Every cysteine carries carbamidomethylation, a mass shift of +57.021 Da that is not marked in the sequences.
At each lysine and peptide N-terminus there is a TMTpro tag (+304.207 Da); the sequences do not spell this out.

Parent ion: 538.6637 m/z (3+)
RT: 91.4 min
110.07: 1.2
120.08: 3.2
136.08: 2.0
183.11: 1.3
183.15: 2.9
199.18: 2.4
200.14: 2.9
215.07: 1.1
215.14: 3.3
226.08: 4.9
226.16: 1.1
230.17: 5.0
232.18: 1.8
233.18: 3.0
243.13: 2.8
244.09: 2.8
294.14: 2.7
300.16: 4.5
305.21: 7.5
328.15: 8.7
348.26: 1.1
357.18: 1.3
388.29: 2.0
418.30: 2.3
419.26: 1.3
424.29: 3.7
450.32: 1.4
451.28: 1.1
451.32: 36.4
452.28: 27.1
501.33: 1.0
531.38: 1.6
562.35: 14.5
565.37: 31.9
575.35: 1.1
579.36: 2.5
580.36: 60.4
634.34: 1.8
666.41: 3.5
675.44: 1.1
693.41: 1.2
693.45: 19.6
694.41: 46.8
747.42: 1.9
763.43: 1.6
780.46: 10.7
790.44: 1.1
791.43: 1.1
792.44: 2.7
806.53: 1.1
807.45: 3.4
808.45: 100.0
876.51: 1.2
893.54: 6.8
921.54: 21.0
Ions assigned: 451.32 (y1 +K) | 226.16 (y1^2) | 580.36 (y2 +E) | 693.45 (y3 +L) | 806.53 (y4 +L) | 452.28 (b1 +F) | 565.37 (b2 +L) | 694.41 (b3 +E) | 808.45 (b4 +N) | 921.54 (b5 +L) | 562.35 (y2-H2O) | 675.44 (y3-H2O) | 790.44 (b4-H2O) | 791.43 (b4-NH3) | 424.29 (a1) | 666.41 (a3) | 780.46 (a4) | 893.54 (a5) | 215.14 (int(LE-CO)) | 226.08 (int(EN-H2O)) | 243.13 (int(LE)) | 244.09 (int(EN)) | 357.18 (int(LEN)) | 120.08 (immonium F) | 305.21 (tag ion)
Peptide matches:
1) FLENLLEK: 99%
Formula: C63[13C]14H126N12[15N]4O20; Explained intensity: 86%; Cleavages seen: 7 of 7; Protein: DnaJ heat shock protein family (Hsp40) member C13 (Dnajc13, A0A8I6AFJ7); Taxon: Rattus norvegicus; Measured neutral mass: 1612.969 Da; Stretches of unproven order: none

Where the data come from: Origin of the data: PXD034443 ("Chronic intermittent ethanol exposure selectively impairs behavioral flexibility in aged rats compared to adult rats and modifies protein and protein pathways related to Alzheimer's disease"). Taxonomy: Rattus norvegicus. Sample details: material: hippocampus; time: aged (70 weeks old at start); tmt mix: ethanol gavage and water gavage rats; fraction: 14. Protein cleavage by trypsin. The data come from Q Exactive HF.